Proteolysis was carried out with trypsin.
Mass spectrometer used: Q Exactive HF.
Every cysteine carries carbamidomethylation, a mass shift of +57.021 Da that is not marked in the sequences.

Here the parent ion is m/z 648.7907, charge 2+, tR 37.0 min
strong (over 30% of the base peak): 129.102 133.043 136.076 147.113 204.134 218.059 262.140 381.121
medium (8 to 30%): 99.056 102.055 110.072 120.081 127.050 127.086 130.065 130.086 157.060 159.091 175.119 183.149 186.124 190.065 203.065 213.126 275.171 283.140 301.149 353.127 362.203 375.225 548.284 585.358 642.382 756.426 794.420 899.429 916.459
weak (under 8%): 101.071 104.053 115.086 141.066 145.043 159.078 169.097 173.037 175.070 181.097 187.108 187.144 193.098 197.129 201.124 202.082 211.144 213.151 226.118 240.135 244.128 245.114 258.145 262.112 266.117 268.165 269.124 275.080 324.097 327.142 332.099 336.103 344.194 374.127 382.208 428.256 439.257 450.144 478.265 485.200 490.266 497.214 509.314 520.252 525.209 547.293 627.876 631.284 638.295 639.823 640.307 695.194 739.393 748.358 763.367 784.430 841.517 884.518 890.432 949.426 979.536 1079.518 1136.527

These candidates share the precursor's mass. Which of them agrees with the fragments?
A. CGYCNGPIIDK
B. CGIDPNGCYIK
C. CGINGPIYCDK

It is A, CGYCNGPIIDK.

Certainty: almost certain
What each peak is:
| m/z | ion |
|---|---|
| 147.113 | y1 |
| 262.140 | y2 |
| 375.225 | y3 |
| 585.358 | y5 |
| 642.382 | y6 |
| 756.426 | y7 |
| 916.459 | y8 |
| 1079.518 | y9 |
| 1136.527 | y10 |
| 218.059 | b2 |
| 381.121 | b3 |
| 129.102 | y1-H2O |
| 130.086 | y1-NH3 |
| 244.128 | y2-H2O |
| 245.114 | y2-NH3 |
| 739.393 | y7-NH3 |
| 899.429 | y8-NH3 |
| 695.194 | b6-NH3 |
| 133.043 | a1 |
| 190.065 | a2 |
| 353.127 | a3 |
| 183.149 | int(PI-CO) |
| 211.144 | int(PI) |
| 268.165 | int(GPI) |
| 269.124 | int(NGP) |
| 275.080 | int(CN) |
| 382.208 | int(NGPI) |
| 439.257 | int(PIID) |
| 136.076 | immonium Y |